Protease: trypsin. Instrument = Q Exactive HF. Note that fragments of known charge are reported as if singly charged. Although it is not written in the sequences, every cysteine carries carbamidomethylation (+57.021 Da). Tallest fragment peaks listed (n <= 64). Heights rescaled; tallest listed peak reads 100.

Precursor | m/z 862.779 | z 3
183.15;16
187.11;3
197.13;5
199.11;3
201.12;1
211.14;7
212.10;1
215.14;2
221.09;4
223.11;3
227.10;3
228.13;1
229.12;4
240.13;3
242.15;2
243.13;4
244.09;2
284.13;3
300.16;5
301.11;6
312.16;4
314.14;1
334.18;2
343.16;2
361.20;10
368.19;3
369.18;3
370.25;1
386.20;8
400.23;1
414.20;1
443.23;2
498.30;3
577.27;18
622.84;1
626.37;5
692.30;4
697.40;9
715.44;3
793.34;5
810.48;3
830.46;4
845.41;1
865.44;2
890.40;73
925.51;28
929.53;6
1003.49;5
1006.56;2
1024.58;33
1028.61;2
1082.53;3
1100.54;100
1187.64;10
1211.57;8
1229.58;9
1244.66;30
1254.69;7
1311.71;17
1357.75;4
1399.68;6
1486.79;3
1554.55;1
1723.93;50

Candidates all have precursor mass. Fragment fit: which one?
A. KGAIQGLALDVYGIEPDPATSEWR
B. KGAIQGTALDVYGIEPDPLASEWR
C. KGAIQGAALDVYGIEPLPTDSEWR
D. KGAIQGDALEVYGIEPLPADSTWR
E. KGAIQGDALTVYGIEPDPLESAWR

Which one? C, KGAIQGAALDVYGIEPLPTDSEWR. The counts of b and y ions that match are 4 for A, 4 for B, 21 for C, 3 for D and 3 for E.

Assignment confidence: 0.99
Marked peaks:
- y2, 361.20
- y4, 577.27
- y5, 692.30
- y6, 793.34
- y7, 890.40
- y8, 1003.49
- y9, 1100.54
- y10, 1229.58
- y12, 1399.68
- b4, 370.25
- b5, 498.30
- b7, 626.37
- b8, 697.40
- b9, 810.48
- b10, 925.51
- b11, 1024.58
- b12, 1187.64
- b13, 1244.66
- b13(2+), 622.84
- b14, 1357.75
- b15, 1486.79
- y9-H2O, 1082.53
- y10-H2O, 1211.57
- b3-NH3, 240.13
- b11-H2O, 1006.56
- internal PL-CO, 183.15
- internal PT, 199.11
- internal LD-CO, 201.12
- internal PL, 211.14
- internal IE-CO, 215.14
- internal YG, 221.09
- internal EP, 227.10
- internal LD, 229.12
- internal IQ, 242.15
- internal IE, 243.13
- internal ALD, 300.16
- internal PTD, 314.14
- internal YGI, 334.18